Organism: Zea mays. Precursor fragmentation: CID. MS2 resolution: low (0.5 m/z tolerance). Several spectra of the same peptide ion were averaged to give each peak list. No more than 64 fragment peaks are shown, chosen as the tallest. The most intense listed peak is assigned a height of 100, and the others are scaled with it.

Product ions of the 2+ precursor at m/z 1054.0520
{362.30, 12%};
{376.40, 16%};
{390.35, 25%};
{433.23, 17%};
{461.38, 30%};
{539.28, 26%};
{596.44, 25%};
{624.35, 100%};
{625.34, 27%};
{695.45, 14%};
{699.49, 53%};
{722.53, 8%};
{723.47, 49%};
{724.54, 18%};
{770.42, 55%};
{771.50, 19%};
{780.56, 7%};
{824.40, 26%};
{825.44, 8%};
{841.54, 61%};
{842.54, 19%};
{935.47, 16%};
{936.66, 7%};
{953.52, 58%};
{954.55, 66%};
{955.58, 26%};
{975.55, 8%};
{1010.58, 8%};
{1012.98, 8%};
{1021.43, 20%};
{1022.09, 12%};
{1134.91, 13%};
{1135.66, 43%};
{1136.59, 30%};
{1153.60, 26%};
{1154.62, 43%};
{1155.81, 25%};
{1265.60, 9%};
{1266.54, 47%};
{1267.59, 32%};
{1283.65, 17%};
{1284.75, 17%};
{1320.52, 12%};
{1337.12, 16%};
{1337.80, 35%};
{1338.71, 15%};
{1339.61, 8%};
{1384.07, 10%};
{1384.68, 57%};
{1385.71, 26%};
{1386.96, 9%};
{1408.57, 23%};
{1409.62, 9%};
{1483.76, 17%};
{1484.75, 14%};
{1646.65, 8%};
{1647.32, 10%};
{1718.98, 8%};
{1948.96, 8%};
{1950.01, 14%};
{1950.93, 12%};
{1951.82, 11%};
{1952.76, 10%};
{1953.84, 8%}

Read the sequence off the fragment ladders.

The precursor has m/z 1054.0520 and charge 2+, which gives a neutral mass of 2106.089 Da.

Reading from the C-terminal end, the y series starts at water plus a proton (19.018):
y1 376.40: +357.38 = K(+229.16)
y2 539.28: +162.88 = Y
y ion 699.49: +160.21 = a gap, perhaps C + G
y ion 770.42: +70.93 = A
y ion 841.54: +71.12 = A
y ion 954.55: +113.01 = L/I
y ion 1154.62: +200.07 = a gap, perhaps A + E, or C + P, or L/I + S, or T + V
y ion 1283.65: +129.03 = E
y ion 1384.68: +101.03 = T
y ion 1483.76: +99.08 = V
y ion 1646.65: +162.89 = Y
Subtract the last y ion from the whole peptide (MH+): 460.45 = a gap, perhaps C + Q, after taking off the terminal +229.16

Here is the b series, read from the N-terminus and starting from a proton (1.007):
b ion 390.35: +389.34 = a gap, perhaps C + G, after taking off the terminal +229.16
b ion 461.38: +71.03 = A
b ion 624.35: +162.97 = Y
b ion 723.47: +99.12 = V
b ion 824.40: +100.93 = T
b ion 953.52: +129.12 = E
b ion 1153.60: +200.08 = a gap, perhaps A + E, or C + P, or L/I + S, or T + V
b ion 1266.54: +112.94 = L/I
b ion 1337.80: +71.26 = A
b ion 1408.57: +70.77 = A
Delta mass, final b ion to full peptide (MH+ minus water): 680.52 = residues not identified by this step

Sequence with mass gaps: [389.34]AYVTE[200.08]LAA[160.21]YK[+229.1629]. L stands for leucine or isoleucine, which have the same mass.

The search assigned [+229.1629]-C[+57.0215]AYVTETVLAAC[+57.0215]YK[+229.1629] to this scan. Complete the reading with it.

- [+229.1629]-C[+57.0215]: calculated 389.194, observed 389.34
- TV: calculated 200.116, observed 200.08
- C[+57.0215]: calculated 160.031, observed 160.21
Calculated mass 2106.090 Da; observed 2106.089 Da.

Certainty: very strong, 99%
Labelled peaks: 624.35 is b3, 954.55 is y6, 841.54 is y5, 953.52 is b6, 1384.68 is y10, 770.42 is y4, 699.49 is y3, 723.47 is b4, 1266.54 is b9, 1154.62 is y8, 1135.66 is b8-H2O, 1337.80 is b10, 1267.59 is b9 isotope, 1136.59 is b8-H2O isotope, 461.38 is b2, 625.34 is b3 isotope, 824.40 is b5, 1385.71 is y10 isotope, 1153.60 is b8, 955.58 is y6 isotope, 539.28 is y2, 596.44 is a3, 1155.81 is y8 isotope, 390.35 is b1, 1408.57 is b11, 842.54 is y5 isotope, 771.50 is y4 isotope, 724.54 is b4 isotope, 433.23 is a2, 1283.65 is y9, 1483.76 is y11, 1284.75 is y9 isotope, 376.40 is y1, 935.47 is b6-H2O, 1338.71 is b10 isotope, 695.45 is a4, 1484.75 is y11 isotope, 362.30 is a1, 1265.60 is y9-H2O, 1409.62 is b11 isotope, 825.44 is b5 isotope, 1646.65 is y12